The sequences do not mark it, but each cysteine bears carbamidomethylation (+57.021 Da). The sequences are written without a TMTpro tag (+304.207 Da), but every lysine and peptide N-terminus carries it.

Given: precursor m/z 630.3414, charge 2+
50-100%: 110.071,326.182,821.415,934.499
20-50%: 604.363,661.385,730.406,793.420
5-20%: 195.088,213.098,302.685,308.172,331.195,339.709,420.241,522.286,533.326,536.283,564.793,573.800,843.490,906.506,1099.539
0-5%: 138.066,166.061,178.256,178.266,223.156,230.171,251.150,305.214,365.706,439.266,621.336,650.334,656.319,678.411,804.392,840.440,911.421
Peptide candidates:
1. DLAGCIHGL | confident, 99%
Molecular formula: C48[13C]7H91N13[15N]2O16S
Precursor error: +1.4 ppm
Explained intensity: 79%
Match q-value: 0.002
Protein: Isocitrate dehydrogenase [NADP], mitochondrial (Idh2, P54071)
Measured neutral mass: 1258.668 Da
Residues whose order the peaks leave open: none
Labelled peaks:
| m/z | ion |
|---|---|
| 110.07 | imm H |
| 195.09 | internal HG |
| 223.16 | internal IH-CO |
| 251.15 | internal IH |
| 305.21 | tag ion |
| 308.17 | y3-H2O |
| 326.18 | y3 |
| 420.24 | b1 |
| 439.27 | y4 |
| 533.33 | b2 |
| 536.28 | b7(2+) |
| 564.79 | b8(2+) |
| 604.36 | b3 |
| 621.34 | prec-H2O(2+) |
| 656.32 | y6 |
| 661.39 | b4 |
| 793.42 | a5 |
| 821.42 | b5 |
| 840.44 | y8 |
| 906.51 | a6 |
| 934.50 | b6 |

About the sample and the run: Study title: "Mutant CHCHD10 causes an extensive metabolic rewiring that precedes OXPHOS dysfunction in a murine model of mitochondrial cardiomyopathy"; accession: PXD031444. The origin of the sample is Mus musculus. Sample conditions: material: heart. The digest was prepared with trypsin. The peptide ions were fragmented by HCD; the mass spectrometer was Orbitrap Fusion Lumos.